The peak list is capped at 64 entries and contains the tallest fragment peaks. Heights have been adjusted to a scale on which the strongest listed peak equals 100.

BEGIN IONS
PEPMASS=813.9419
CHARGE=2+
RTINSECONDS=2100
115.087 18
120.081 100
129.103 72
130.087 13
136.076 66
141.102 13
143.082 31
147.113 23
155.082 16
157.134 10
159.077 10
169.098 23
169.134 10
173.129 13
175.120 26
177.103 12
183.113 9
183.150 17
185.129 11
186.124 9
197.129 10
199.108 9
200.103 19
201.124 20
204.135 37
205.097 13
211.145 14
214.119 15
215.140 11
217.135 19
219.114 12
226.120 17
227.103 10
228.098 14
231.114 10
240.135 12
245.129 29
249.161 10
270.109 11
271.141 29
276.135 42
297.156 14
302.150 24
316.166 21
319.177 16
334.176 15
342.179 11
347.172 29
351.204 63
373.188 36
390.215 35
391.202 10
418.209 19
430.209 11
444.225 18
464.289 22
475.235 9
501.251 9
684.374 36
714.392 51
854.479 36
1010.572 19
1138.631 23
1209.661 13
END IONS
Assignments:
- a2, 115.087
- F immonium, 120.081
- y1-H2O, 129.103
- y1-NH3, 130.087
- Y immonium, 136.076
- b2, 143.082
- y1, 147.113
- int(GF-CO), 177.103
- a3, 186.124
- int(AAG), 200.103
- y2, 204.135
- int(GF), 205.097
- b3, 214.119
- int(FA), 219.114
- b4, 271.141
- int(AGF), 276.135
- y3-NH3, 334.176
- int(AAGF), 347.172
- y3, 351.204
- a5, 390.215
- b5, 418.209
- y4, 464.289
- y6, 684.374
- y8, 854.479
- y10, 1010.572
- y12, 1138.631
- y13, 1209.661
Suggested sequence: AAAGFAGAGVGIGYIFGK (high)
Modified residues: none
Elemental formula: C77H115N19O20
Precursor mass error: +7.8 ppm
Intensity explained: 58%
Bond coverage: 12 of 17
Neutral mass: 1625.869 Da
Specificity: one end was not made by the enzyme
Stretches of unproven order: G7-A8, G9-V10, G11-I12, G13-Y14

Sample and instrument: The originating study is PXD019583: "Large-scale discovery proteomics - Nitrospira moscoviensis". This sample is of Nitrospira moscoviensis origin. Recorded for this sample: strain: M-1; genome: NZ_CP011801.1; material: cells; medium: NOB mineral salts medium with nitrite; setting: membrane bioreactor, steady state; extract: membrane protein fraction (DDM solubilised). Digestion: trypsin. Source instrument: Q Exactive.